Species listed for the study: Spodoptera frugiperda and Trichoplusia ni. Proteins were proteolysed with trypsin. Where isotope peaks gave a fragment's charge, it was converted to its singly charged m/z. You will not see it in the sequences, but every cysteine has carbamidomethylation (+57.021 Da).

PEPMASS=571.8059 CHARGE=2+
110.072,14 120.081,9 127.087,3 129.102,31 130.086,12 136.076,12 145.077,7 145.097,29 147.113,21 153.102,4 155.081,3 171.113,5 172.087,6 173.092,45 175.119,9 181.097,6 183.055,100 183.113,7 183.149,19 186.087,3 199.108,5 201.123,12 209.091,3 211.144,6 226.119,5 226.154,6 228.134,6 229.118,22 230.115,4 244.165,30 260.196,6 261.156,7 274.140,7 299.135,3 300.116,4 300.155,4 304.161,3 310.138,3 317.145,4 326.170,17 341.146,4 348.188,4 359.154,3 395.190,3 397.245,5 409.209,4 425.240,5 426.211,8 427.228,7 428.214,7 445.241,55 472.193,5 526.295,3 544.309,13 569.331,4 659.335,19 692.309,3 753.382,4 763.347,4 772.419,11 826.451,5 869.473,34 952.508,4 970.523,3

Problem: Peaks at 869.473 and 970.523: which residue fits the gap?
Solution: Spacing 101.050 -> threonine (T), residue mass 101.048.

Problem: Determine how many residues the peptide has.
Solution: Residue count: 11.

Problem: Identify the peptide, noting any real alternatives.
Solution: TATPIDVPSNK
ID confidence: very high
Next best: none close

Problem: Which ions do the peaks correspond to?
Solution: y1-H2O at 129.102; y1-NH3 at 130.086; a2 at 145.097; y1 at 147.113; b2-H2O at 155.081; b2 at 173.092; y2 at 261.156; b3 at 274.140; PSN internal at 299.135; PID internal at 326.170; y3 at 348.188; PIDV internal at 425.240; y4-H2O at 427.228; y4-NH3 at 428.214; y4 at 445.241; y5-H2O at 526.295; y5 at 544.309; y6 at 659.335; y7 at 772.419; y8 at 869.473; y9-H2O at 952.508; y9 at 970.523

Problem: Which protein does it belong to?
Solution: SFRICE_029373 (SFRICE_029373, A0A2H1WQP1, Spodoptera frugiperda), residues 1141 to 1151.

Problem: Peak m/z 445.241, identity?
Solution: Identity of m/z 445.241: y4 - the last 4 residues (PSNK), charge 1+.

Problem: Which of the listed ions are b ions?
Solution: b2 and b3.

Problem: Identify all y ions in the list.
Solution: y1, y2, y3, y4, y5, y6, y7, y8 and y9.